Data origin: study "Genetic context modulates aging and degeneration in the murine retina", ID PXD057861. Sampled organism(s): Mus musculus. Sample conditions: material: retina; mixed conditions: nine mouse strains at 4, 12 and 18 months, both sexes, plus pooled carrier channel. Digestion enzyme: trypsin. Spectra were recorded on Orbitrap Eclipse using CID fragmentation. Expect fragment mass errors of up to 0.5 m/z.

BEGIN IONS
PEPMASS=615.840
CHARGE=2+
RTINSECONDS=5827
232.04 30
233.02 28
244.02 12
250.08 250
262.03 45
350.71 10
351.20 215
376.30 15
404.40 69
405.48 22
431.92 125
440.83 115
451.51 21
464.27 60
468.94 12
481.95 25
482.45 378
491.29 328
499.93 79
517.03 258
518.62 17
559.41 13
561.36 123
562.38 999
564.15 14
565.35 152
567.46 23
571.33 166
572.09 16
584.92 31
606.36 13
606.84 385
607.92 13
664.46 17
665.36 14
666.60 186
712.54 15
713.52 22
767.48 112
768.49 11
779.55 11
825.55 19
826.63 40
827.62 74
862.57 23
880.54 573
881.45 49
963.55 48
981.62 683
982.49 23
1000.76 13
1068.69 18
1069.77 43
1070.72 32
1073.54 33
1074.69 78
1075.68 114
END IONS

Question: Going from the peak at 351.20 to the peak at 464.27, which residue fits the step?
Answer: The gap comes to 113.07. The residue that fits is leucine or isoleucine (L/I), residue mass 113.08.

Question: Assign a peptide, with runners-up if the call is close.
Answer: (tmtpro)-VYVTLTC(cam)A (prob. 99%)

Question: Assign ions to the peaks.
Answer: 981.62 b6 | 880.54 b5 | 606.84 p-H2O++ | 250.08 y2 | 351.20 y3 | 666.60 b3 | 565.35 y5 | 767.48 b4 | 404.40 b1 | 464.27 y4 | 881.45 b5 isotope | 963.55 b6-H2O | 232.04 y2-H2O | 982.49 b6 isotope | 567.46 b2 | 862.57 b5-H2O | 405.48 b1 isotope | 768.49 b4 isotope